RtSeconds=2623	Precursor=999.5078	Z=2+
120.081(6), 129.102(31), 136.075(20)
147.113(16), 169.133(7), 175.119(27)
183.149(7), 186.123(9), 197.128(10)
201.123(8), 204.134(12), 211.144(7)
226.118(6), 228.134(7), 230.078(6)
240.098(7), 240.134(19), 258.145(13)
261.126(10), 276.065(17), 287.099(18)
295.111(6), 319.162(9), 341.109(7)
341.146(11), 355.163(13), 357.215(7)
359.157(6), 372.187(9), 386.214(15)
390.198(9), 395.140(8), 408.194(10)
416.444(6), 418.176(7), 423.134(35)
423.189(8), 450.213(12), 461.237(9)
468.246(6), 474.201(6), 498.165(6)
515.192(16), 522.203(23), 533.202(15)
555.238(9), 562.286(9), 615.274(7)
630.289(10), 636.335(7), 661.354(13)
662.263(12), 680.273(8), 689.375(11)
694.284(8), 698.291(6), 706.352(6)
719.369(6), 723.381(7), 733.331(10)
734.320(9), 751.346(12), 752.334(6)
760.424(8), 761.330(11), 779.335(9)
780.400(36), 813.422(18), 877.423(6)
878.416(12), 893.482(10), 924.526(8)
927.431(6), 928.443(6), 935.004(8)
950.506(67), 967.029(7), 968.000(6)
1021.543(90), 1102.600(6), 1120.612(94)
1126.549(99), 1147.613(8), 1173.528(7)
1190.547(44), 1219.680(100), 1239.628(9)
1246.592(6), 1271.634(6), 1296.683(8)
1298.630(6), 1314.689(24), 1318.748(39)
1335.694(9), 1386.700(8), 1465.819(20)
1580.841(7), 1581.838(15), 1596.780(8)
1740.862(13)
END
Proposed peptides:
1. EKC(+57.02)DFVVVAGIGGSYLGAR	99%
Matched intensity: 51%
Backbone bonds with an ion: 12 of 18
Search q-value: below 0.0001
Source protein: Glucose-6-phosphate isomerase (pgi, A0A2G9IE43)
Position in protein: 71-89
Species: Prevotella intermedia
Observed mass: 1997.001 Da
Order not shown by the fragments: E1-K2, G13-A18
Peak annotations:
  175.12 y1
  723.38 y7
  780.40 y8
  893.48 y9
  950.51 y10
  1021.54 y11
  1120.61 y12
  1219.68 y13
  1318.75 y14
  1465.82 y15
  1580.84 y16
  1740.86 y17
  258.15 b2
  418.18 b3
  533.20 b4
  680.27 b5
  779.34 b6
  878.42 b7
  706.35 y7-NH3
  1102.60 y12-H2O
  240.13 b2-H2O
  515.19 b4-H2O
  662.26 b5-H2O
  761.33 b6-H2O
  751.35 a6
  228.13 int. VAG
  276.07 int. C(+57.02)D
  423.13 int. C(+57.02)DF
  461.24 int. DFVV
  522.20 int. C(+57.02)DFV
  120.08 imm. F
  136.08 imm. Y
Probable second peptide in the scan: GNDLM(+15.99)FIPTDAQIDQM(+15.99)R [z=2] - b3 287.10, y3 450.21, b6 694.28, y7 877.42, y10 1190.55

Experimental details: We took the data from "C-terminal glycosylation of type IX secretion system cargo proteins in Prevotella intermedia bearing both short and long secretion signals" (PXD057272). Source species: Prevotella intermedia ATCC 25611 = DSM 20706. The digest was prepared with trypsin. What were the spectra measured on? Orbitrap Fusion Lumos.